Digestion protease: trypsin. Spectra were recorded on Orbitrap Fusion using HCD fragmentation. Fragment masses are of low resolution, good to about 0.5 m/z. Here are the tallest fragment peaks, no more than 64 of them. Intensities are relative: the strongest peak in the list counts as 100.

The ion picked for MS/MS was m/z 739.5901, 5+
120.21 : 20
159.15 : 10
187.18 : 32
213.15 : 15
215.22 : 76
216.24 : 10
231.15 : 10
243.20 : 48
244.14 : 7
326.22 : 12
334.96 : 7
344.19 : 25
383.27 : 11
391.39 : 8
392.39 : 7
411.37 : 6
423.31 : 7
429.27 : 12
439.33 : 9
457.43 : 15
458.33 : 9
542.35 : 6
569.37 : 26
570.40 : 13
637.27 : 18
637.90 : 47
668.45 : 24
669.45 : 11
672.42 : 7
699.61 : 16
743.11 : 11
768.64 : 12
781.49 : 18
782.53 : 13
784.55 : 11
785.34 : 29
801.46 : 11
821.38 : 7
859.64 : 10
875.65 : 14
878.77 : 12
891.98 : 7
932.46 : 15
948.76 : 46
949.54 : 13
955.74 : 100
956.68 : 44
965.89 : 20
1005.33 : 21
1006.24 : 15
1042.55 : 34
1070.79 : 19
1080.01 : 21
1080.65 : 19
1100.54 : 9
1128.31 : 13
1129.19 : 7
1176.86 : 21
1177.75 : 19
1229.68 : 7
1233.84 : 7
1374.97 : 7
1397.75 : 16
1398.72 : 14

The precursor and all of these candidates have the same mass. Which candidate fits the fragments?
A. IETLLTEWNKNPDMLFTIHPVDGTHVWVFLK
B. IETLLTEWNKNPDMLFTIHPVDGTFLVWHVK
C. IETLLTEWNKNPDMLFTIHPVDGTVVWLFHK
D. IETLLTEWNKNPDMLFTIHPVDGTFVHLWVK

The peptide is IETLLTEWNKNPDMLFTIHPVDGTFLVWHVK (B). b and y ions matched: 18 for A, 24 for B, 21 for C and 21 for D.

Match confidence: confident
What each peak is:
- a2, 215.22
- b2, 243.20
- y16^2+, 948.76
- y26^3+ or b27^3+, 1042.55
- y4, 569.37
- b3, 344.19
- y5, 668.45
- y20^2+, 1176.86
- y17^2+, 1005.33
- immonium F, 120.21
- b18^2+, 1080.65
- y18^2+, 1070.79
- y6, 781.49
- y12^2+, 699.61
- y12, 1397.75
- b4, 457.43
- y12 isotope, 1398.72
- y19^2+, 1128.31
- b3-18, 326.22
- a4, 429.27
- y5 isotope, 669.45
- y3, 383.27
- immonium W, 159.15
- b9, 1100.54
- b4-18, 439.33
- y6^2+, 391.39
- y21^2+, 1233.84
- y5^2+, 334.96
- a5, 542.35